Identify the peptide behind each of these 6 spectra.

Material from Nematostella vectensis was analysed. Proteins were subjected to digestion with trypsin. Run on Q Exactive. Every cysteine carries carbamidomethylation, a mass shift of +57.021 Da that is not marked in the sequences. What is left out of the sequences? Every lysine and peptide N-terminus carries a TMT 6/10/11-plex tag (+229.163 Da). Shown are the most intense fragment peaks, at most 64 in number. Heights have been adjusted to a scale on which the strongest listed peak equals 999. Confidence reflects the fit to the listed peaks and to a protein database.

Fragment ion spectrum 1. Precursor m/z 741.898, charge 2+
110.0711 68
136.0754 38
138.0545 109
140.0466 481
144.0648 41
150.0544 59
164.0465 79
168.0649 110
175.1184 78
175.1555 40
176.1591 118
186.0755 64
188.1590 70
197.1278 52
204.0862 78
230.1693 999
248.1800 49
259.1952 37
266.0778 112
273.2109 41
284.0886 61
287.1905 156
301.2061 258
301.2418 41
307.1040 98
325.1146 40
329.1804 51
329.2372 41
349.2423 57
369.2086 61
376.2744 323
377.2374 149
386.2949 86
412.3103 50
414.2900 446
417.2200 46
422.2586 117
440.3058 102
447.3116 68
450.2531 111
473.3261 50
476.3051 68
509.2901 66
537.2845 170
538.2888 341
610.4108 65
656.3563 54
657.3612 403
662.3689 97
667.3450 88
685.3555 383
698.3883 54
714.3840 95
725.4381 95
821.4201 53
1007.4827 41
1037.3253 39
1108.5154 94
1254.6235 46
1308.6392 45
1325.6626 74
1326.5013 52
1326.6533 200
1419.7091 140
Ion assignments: 376.2744 y1 | 821.4201 y5 | 1007.4827 y7 | 377.2374 b1 | 476.3051 b2 | 662.3689 b4 | 349.2423 a1 | 230.1693 tag ion
Putative peptide: FVADSNEDK (90%)
Theoretical neutral mass: 1481.7768 Da

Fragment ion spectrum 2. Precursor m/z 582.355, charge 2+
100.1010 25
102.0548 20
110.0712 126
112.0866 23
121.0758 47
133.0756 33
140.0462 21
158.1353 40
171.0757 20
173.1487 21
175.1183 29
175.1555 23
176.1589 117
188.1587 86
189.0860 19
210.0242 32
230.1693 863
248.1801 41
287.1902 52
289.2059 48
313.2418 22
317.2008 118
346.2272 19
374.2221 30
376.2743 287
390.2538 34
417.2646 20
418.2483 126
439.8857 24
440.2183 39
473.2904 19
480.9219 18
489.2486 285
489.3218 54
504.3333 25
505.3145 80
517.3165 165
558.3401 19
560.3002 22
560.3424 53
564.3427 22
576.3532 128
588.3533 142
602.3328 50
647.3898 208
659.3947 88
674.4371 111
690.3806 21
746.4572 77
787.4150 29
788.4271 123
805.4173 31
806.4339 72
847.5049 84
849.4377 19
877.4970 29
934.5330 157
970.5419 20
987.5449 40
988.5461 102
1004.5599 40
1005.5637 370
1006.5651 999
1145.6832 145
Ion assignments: 376.2743 y1 | 505.3145 y2 | 576.3532 y3 | 647.3898 y4 | 746.4572 y5 | 847.5049 y6 | 317.2008 b1 | 418.2483 b2 | 517.3165 b3 | 588.3533 b4 | 659.3947 b5 | 788.4271 b6 | 558.3401 y3-H2O | 289.2059 a1 | 390.2538 a2 | 489.3218 a3 | 102.0548 imm(E) | 230.1693 tag ion
Putative peptide: STVAAEK (99%)
Theoretical neutral mass: 1162.6963 Da

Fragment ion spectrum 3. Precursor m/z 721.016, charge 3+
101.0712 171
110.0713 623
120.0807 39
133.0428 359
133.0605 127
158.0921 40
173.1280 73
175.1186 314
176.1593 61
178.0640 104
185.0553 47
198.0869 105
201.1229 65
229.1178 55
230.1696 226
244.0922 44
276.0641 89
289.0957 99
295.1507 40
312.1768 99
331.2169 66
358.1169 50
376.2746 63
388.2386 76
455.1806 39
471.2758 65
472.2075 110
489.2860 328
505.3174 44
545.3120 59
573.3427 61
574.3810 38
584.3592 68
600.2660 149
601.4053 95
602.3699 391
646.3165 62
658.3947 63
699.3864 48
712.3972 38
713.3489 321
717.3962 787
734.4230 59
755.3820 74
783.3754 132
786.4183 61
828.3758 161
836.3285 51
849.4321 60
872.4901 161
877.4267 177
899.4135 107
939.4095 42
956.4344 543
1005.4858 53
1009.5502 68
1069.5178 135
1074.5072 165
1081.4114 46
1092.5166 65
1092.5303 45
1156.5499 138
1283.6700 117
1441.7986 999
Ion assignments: 175.1186 y1 | 312.1768 y2 | 472.2075 y3 | 600.2660 y4 | 713.3489 y5 | 828.3758 y6 | 899.4135 y7 | 956.4344 y8 | 1069.5178 y9 | 1156.5499 y10 | 388.2386 b2 | 489.2860 b3 | 602.3699 b4 | 717.3962 b5 | 877.4267 b6 | 1005.4858 b7 | 1092.5166 b8 | 158.0921 y1-NH3 | 295.1507 y2-NH3 | 455.1806 y3-NH3 | 939.4095 y8-NH3 | 471.2758 b3-H2O | 584.3592 b4-H2O | 699.3864 b5-H2O | 1074.5072 b8-H2O | 849.4321 a6 | 173.1280 internal SL-CO | 201.1229 internal SL | 229.1178 internal LD | 244.0922 internal GAD | 276.0641 internal DC | 289.0957 internal CQ | 101.0712 imm(Q) | 110.0713 imm(H) | 133.0428 imm(C(cam)) | 230.1696 tag ion
Putative peptide: ASTLDCQSLGADIQCHR (99%)
Theoretical neutral mass: 2160.0255 Da

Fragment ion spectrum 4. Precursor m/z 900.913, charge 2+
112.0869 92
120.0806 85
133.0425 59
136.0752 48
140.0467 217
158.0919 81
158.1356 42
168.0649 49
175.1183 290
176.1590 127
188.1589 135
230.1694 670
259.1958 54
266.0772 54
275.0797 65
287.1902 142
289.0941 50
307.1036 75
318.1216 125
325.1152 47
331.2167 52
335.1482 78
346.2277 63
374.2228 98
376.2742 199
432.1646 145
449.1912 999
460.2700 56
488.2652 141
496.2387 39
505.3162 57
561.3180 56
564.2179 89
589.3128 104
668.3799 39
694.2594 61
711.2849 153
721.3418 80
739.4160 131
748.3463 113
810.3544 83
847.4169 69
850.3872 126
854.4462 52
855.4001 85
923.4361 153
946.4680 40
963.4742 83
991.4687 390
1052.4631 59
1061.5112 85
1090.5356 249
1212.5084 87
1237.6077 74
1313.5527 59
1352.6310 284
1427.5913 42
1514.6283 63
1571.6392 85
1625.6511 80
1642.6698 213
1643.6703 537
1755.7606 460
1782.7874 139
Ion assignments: 175.1183 y1 | 335.1482 y2 | 449.1912 y3 | 564.2179 y4 | 711.2849 y5 | 810.3544 y6 | 923.4361 y7 | 1212.5084 y9 | 1313.5527 y10 | 1427.5913 y11 | 1514.6283 y12 | 287.1902 b1 | 374.2228 b2 | 488.2652 b3 | 589.3128 b4 | 991.4687 b7 | 1090.5356 b8 | 1237.6077 b9 | 1352.6310 b10 | 158.0919 y1-NH3 | 318.1216 y2-NH3 | 432.1646 y3-NH3 | 694.2594 y5-NH3 | 259.1958 a1 | 346.2277 a2 | 460.2700 a3 | 561.3180 a4 | 963.4742 a7 | 275.0797 internal NC | 112.0869 imm(R-NH3) | 120.0806 imm(F) | 133.0425 imm(C(cam)) | 230.1694 tag ion
Putative peptide: GSNTCELVFDNCR (99%)
Theoretical neutral mass: 1799.8134 Da

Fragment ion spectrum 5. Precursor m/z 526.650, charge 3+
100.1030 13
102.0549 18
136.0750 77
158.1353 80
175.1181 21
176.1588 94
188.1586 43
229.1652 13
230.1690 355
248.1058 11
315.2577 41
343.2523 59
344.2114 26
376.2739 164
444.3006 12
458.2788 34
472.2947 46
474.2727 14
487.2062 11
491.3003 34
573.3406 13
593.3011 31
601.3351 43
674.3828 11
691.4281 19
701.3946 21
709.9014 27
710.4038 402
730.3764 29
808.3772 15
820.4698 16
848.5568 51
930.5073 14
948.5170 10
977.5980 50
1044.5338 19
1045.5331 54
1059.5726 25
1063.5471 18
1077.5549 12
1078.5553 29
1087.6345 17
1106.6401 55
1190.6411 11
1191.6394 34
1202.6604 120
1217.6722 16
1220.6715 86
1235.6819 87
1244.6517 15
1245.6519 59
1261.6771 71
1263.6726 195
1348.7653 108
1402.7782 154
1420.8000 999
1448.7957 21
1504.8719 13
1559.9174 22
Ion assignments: 376.2739 y1 | 491.3003 y2 | 848.5568 y3 | 977.5980 y4 | 1106.6401 y5 | 1235.6819 y6 | 343.2523 b1 | 472.2947 b2 | 601.3351 b3 | 730.3764 b4 | 1087.6345 b5 | 1202.6604 b6 | 474.2727 y2-NH3 | 1217.6722 y6-H2O | 315.2577 a1 | 444.3006 a2 | 573.3406 a3 | 102.0549 imm(E) | 230.1690 tag ion
Putative peptide: LEEEKDK (99%)
Theoretical neutral mass: 1576.9281 Da

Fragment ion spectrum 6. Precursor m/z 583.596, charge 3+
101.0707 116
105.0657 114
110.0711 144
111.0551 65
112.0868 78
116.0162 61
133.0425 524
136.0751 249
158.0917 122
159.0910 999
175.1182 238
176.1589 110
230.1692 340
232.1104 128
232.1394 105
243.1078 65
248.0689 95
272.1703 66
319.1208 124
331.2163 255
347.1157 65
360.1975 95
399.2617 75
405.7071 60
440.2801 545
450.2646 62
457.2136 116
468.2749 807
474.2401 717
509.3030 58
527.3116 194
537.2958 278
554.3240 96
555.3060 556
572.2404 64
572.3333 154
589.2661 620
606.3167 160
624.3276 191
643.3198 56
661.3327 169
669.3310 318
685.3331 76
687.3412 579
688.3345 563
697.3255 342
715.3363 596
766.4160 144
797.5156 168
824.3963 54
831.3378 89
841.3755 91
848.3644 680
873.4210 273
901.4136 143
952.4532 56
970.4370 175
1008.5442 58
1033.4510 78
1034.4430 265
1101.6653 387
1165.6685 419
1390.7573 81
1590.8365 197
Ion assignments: 175.1182 y1 | 232.1394 y2 | 360.1975 y3 | 474.2401 y4 | 589.2661 y5 | 688.3345 y6 | 848.3644 y7 | 1034.4430 y8 | 331.2163 b1 | 468.2749 b2 | 555.3060 b3 | 715.3363 b4 | 901.4136 b5 | 158.0917 y1-NH3 | 457.2136 y4-NH3 | 572.2404 y5-NH3 | 831.3378 y7-NH3 | 450.2646 b2-H2O | 537.2958 b3-H2O | 697.3255 b4-H2O | 440.2801 a2 | 527.3116 a3 | 687.3412 a4 | 873.4210 a5 | 243.1078 internal NQ | 248.0689 internal SC | 319.1208 internal CW-CO | 347.1157 internal CW | 101.0707 imm(Q) | 110.0711 imm(H) | 112.0868 imm(R-NH3) | 133.0425 imm(C(cam)) | 159.0910 imm(W) | 230.1692 tag ion
Putative peptide: THSCWCVDNQGR (99%)
Theoretical neutral mass: 1747.7722 Da